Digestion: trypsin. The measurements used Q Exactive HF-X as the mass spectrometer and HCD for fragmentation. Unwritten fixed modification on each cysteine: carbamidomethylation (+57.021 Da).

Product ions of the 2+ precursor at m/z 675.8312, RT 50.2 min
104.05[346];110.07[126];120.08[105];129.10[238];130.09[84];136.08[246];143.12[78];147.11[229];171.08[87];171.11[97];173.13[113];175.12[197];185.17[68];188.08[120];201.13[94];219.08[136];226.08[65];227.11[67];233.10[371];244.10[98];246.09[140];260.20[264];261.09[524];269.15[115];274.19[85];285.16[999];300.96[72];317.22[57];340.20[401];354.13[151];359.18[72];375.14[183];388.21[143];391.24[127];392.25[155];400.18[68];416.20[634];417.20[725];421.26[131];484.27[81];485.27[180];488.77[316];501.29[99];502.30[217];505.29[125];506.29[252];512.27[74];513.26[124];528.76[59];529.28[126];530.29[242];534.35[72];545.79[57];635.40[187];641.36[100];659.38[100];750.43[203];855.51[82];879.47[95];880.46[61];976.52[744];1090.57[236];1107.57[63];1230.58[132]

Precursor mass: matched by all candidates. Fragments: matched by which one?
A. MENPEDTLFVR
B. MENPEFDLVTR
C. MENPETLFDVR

The answer is MENPEDTLFVR, option A. In terms of matched b and y ions, the counts are 13 for A, 9 for B and 10 for C.

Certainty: 99%
Identified fragments:
m/z 175.12: y1
m/z 274.19: y2
m/z 421.26: y3
m/z 534.35: y4
m/z 635.40: y5
m/z 750.43: y6
m/z 879.47: y7
m/z 976.52: y8
m/z 488.77: y8^2+
m/z 1090.57: y9
m/z 545.79: y9^2+
m/z 261.09: b2
m/z 375.14: b3
m/z 233.10: a2
m/z 104.05: imm. M
m/z 120.08: imm. F